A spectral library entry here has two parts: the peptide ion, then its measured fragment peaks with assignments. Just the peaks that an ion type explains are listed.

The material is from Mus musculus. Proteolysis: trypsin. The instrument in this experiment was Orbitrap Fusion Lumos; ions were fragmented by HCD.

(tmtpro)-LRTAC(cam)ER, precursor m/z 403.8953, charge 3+
102.055 13 Imm-E
112.087 39 Imm-R-NH3
158.093 26 y1-NH3+
175.119 100 y1+
304.162 9 y2+
305.215 51 tag ion
390.304 14 a1+
418.299 31 b1+
447.166 8 y3-NH3+
464.193 26 y3+
535.230 42 y4+
557.372 10 b2-NH3+
618.268 11 y5-H2O+
636.278 59 y5+
775.352 38 y6-NH3+
Reliability: 0.99

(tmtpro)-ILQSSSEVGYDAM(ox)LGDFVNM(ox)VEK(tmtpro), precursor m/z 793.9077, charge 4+
120.081 12 Imm-F
136.076 26 Imm-Y
199.071 13 int(SE-H2O)
217.082 7 int(SE)
262.085 10 int(NM(ox))
305.214 19 tag ion
334.107 8 int(DAM(ox))
336.119 10 int(GYD)
418.299 38 b1+
433.175 7 int(M(ox)LGD)
451.320 88 y1+
531.382 39 b2+
562.351 21 y2-H2O+
580.363 100 y2+
659.442 41 b3+
679.432 38 y3+
728.466 10 b4-H2O+
746.470 20 b4+
815.494 11 b5-H2O+
826.468 13 y4+
833.505 24 b5+
876.514 17 y5-CH4SO+
902.529 13 b6-H2O+
920.541 10 b6+
940.510 19 y5+
1021.583 8 a7+
1031.572 8 b7-H2O+
1039.581 7 y6+
1049.581 50 b7+
1148.652 12 b8+
1205.666 16 b9+
1294.694 8 y9-CH4SO+
Reliability: 0.99

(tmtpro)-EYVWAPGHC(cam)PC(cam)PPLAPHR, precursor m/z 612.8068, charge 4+
110.071 19 Imm-H
136.076 14 Imm-Y
159.092 84 Imm-W
175.119 21 y1+
195.088 5 int(GH)
258.091 4 int(C(cam)P)
292.141 16 int(PGH)
298.097 10 int(HC(cam))
345.706 7 y6++
392.204 8 y3-NH3+
394.232 20 y7++
409.231 30 y3+
418.122 4 int(C(cam)PC(cam))
434.258 39 b1+
452.172 22 int(PGHC(cam))
480.268 27 y4+
569.325 10 a2+
593.354 13 y5+
597.321 82 b2+
668.394 13 a3+
671.319 5 y11++
690.405 40 y6+
696.390 100 b3+
702.841 5 b9++
709.251 11 int(PGHC(cam)PC(cam))
748.356 15 y13++
748.858 27 y13++ isotope
783.878 4 y14++
784.375 8 y14++ isotope
787.458 40 y7+
831.380 6 b11++
882.469 17 b4+
953.507 17 b5+
1044.542 46 y9+
1045.544 53 y9+ isotope
1204.572 11 y10+
1205.575 15 y10+ isotope
Reliability: 0.99

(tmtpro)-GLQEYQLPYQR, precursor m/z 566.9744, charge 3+
101.071 13 Imm-Q
102.055 11 Imm-E
136.076 88 Imm-Y
175.119 20 y1+
258.108 5 int(QE)
282.151 15 y4++
286.151 7 y2-NH3+
292.129 13 int(YQ)
303.178 5 y2+
305.215 8 tag ion
362.237 21 b1+
389.183 4 int(PYQ)
447.326 9 a2+
466.241 10 y3+
475.321 42 b2+
546.268 15 y4-NH3+
563.294 100 y4+
603.379 40 b3+
676.379 37 y5+
704.428 9 a4+
715.394 5 b4-NH3+
732.422 78 b4+
787.411 11 y6-NH3+
804.437 28 y6+
867.493 4 a5+
895.487 14 b5+
967.501 10 y7+
1023.543 8 b6+
1096.541 6 y8+
Reliability: 0.99

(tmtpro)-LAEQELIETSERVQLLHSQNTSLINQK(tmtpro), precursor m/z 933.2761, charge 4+
110.071 33 Imm-H
216.098 8 int(SQ)
225.098 7 int(HS)
305.215 21 tag ion
418.299 20 b1+
451.321 71 y1+
489.336 10 b2+
562.354 13 y2-NH3+
579.380 35 y2+
618.379 16 b3+
676.397 13 y15+++
693.423 100 y3+
746.438 14 b4+
794.440 8 b18+++
800.449 8 y18+++
806.508 47 y4+
852.461 7 b12++
852.964 10 b12++ isotope
875.140 18 b20+++
875.478 47 b5+
901.997 11 b13++
919.591 18 y5+
937.834 7 b22+++
966.025 41 b14++
988.564 20 b6+
1006.627 19 y6+
1022.568 57 b15++
1079.110 86 b16++
1101.648 11 b7+
1107.672 7 y7+
1147.639 31 b17++
1191.651 23 y18-NH3++
Reliability: 0.99